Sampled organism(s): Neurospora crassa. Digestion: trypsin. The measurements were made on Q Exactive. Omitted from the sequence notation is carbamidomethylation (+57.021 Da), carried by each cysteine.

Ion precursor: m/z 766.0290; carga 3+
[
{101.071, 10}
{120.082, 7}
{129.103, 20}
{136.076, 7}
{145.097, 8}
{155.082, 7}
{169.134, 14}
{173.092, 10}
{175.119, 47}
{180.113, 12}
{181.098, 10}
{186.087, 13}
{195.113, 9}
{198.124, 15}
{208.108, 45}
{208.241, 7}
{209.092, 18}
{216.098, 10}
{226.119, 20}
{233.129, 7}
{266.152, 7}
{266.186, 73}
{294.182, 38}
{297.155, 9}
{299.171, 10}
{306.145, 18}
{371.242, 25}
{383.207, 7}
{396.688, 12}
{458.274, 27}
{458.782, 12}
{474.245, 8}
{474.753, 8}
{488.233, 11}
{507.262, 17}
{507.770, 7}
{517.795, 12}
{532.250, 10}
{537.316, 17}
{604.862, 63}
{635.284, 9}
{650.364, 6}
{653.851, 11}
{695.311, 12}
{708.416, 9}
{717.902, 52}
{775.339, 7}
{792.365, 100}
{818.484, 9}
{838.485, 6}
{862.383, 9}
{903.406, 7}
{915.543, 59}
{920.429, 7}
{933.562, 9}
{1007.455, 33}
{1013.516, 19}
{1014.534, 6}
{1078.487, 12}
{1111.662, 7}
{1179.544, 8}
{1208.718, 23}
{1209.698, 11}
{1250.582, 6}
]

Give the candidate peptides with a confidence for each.
ANKS[Phospho]PVANLAATASQPYNQDR
Chance of being right: 99%

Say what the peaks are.
y1+	175.119
y4+	532.250
y5+	695.311
y6+	792.365
y6++	396.688
y7+	920.429
y8+	1007.455
y9+	1078.487
y10+	1179.544
y11+	1250.582
b2+	186.087
b8+	862.383
b9++	488.233
y6-NH3+	775.339
y7-NH3+	903.406
b3-NH3+	297.155
b4-H3PO4+	383.207
b7-H3PO4+	650.364
int ANL	299.171
imm(Q)	101.071
imm(Y)	136.076

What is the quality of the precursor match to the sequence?
The m/z should be 766.0288 in theory, so the error is +0.3 ppm.